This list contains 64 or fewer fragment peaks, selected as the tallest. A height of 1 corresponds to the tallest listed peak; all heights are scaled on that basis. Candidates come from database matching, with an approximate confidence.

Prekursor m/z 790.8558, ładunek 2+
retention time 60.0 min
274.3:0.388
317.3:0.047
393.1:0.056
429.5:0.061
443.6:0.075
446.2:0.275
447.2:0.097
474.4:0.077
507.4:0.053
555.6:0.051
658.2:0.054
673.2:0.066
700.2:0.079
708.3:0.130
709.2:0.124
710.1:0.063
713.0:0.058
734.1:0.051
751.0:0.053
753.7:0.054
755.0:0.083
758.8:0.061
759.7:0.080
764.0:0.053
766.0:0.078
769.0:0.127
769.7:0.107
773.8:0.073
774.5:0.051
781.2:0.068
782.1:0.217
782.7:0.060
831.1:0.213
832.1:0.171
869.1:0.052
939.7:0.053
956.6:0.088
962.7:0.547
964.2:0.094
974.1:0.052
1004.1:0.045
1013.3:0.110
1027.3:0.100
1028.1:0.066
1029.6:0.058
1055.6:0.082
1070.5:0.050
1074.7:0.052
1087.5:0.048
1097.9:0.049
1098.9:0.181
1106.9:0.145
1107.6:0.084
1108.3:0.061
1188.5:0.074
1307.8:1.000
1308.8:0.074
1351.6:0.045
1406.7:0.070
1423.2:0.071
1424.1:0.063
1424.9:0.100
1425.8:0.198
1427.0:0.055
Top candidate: [+229.1629]-YTC[+57.0215]QSC[+57.0215]YDVR
Reliability: 0.99
Cleavages seen: 5 of 9
Organism: Paratrimastix pyriformis
Precursor neutral mass: 1579.697 Da
Residues whose order the peaks leave open: C3-C6, Y7-D8
Assigned peaks: y2 = 274.3, precursor-H2O^2 = 782.1, b6 = 1029.6, y8-NH3 = 1070.5, y8 = 1087.5, y9 = 1188.5, b8 = 1307.8, b8 isotope = 1308.8, b9 = 1406.7

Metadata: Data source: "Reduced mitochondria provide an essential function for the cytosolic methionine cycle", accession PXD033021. Sample from Paratrimastix pyriformis. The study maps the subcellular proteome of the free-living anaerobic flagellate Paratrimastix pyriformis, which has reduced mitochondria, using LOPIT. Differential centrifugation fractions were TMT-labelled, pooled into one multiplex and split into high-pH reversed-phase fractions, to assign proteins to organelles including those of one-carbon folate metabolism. Experimental condition: material: cells; tmt channels: differential centrifugation subcellular fractions (LOPIT). Digestion enzyme: trypsin. Tandem mass spectra were obtained on Orbitrap Fusion by means of CID fragmentation. Low-resolution MS/MS; allow 0.5 m/z on fragment masses.